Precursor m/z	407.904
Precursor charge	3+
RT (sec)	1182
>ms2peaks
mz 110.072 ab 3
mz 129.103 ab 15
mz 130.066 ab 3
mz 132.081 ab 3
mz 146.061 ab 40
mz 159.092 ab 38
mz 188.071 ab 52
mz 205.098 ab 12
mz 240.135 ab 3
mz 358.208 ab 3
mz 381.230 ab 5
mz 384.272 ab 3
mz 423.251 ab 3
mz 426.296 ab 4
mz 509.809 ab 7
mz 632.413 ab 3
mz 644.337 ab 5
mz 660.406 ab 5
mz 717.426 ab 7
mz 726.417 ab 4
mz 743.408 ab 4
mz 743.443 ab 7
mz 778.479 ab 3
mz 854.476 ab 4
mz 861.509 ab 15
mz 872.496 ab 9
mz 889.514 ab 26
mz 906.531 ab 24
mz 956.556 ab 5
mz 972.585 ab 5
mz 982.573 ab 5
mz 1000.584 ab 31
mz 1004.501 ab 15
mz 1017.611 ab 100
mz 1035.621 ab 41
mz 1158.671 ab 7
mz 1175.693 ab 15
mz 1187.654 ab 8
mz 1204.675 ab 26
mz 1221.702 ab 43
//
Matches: {"RLRPHTQKW": "99%"}
Mods: none
Molecular formula: C55H88N20O12
Calculated mass: 1220.6891 Da
Bonds covered: 5 of 8
Species: Homo sapiens
Peak identities:
m/z 205.098: y1
m/z 426.296: b3
m/z 660.406: b5
m/z 381.230: b6^2
m/z 889.514: b7
m/z 1017.611: b8
m/z 743.443: b6-H2O
m/z 872.496: b7-NH3
m/z 1000.584: b8-NH3
m/z 632.413: a5
m/z 1221.702: precursor
m/z 358.208: int(TQK)
m/z 110.072: imm. H
m/z 159.092: imm. W

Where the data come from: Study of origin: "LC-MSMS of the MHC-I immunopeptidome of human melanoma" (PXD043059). Sample origin: Homo sapiens. Recorded for this sample: extract: MHC class I immunoprecipitated peptides. The peptides were measured without protease digestion. Data acquired on orbitrap.